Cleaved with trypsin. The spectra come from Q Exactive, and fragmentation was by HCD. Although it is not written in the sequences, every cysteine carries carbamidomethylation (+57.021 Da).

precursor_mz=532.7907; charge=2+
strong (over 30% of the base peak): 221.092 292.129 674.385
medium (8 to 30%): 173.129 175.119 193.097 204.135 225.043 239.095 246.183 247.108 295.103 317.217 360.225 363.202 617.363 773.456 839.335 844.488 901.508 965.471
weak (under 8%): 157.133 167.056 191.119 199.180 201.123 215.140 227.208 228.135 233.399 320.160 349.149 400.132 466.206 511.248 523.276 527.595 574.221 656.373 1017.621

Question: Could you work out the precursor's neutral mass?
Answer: That works out to 1063.567 Da: (m/z − 1.00728) × 2.

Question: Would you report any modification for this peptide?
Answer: No, there is none to report.

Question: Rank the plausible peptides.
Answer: YGAVGGTVNVK
Confidence: 99%

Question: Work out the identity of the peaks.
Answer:
m/z 246.18: y2+
m/z 360.23: y3+
m/z 617.36: y6+
m/z 674.39: y7+
m/z 773.46: y8+
m/z 844.49: y9+
m/z 901.51: y10+
m/z 221.09: b2+
m/z 292.13: b3+
m/z 656.37: y7-H2O+
m/z 193.10: a2+
m/z 173.13: int TV-CO
m/z 201.12: int TV
m/z 228.14: int GAV

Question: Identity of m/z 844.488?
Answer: m/z 844.488: y9+, the last 9 residues (AVGGTVNVK), charge 1+.

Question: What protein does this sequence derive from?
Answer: Outer membrane protein c (oprC, O66812), residues 123 to 133.

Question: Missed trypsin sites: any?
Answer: No missed cleavages.